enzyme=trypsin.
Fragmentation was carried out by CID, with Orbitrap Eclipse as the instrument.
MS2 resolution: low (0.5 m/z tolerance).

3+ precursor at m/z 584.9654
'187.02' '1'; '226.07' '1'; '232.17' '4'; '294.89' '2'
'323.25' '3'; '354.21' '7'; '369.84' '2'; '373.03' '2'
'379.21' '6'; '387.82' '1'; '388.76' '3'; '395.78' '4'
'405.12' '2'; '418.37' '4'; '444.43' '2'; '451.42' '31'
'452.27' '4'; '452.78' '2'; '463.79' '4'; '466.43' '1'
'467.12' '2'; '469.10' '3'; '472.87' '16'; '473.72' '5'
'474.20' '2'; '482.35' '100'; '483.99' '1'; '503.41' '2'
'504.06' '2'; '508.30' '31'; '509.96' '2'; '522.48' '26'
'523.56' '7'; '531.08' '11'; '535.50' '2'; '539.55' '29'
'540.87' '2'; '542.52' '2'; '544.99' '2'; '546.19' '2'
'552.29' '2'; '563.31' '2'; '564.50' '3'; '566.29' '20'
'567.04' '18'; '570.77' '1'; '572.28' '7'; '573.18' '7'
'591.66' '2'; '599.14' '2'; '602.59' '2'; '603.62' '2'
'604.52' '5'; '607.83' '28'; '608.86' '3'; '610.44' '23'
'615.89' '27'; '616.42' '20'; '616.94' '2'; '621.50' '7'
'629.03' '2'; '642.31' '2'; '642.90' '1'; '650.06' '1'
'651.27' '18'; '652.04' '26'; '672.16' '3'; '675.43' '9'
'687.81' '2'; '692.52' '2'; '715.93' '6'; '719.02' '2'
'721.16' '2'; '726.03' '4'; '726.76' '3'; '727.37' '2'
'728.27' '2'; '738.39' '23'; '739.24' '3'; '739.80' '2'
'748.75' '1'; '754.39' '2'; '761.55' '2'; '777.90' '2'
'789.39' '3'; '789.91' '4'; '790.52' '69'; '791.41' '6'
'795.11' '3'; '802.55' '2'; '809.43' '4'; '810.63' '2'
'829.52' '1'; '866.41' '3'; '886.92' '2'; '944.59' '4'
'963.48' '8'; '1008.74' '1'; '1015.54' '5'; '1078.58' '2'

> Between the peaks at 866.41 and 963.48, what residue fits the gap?
A gap of 97.07 fits proline (P), residue mass 97.05.

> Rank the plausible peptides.
#1 [+304.2071]-LWADPGAQAC[+57.0215]FGR (near certain)

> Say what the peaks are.
232.17 (y2), 379.21 (y3), 610.44 (y5), 738.39 (y6), 369.84 (y6(2+)), 809.43 (y7), 866.41 (y8), 963.48 (y9), 482.35 (y9(2+)), 539.55 (y10(2+)), 418.37 (b1), 604.52 (b2), 675.43 (b3), 790.52 (b4), 944.59 (b6), 472.87 (b6(2+)), 1015.54 (b7), 508.30 (b7(2+)), 607.83 (b9(2+)), 789.91 (b12(2+)), 566.29 (y11-H2O(2+)), 739.24 (y6+i), 791.41 (b4+i)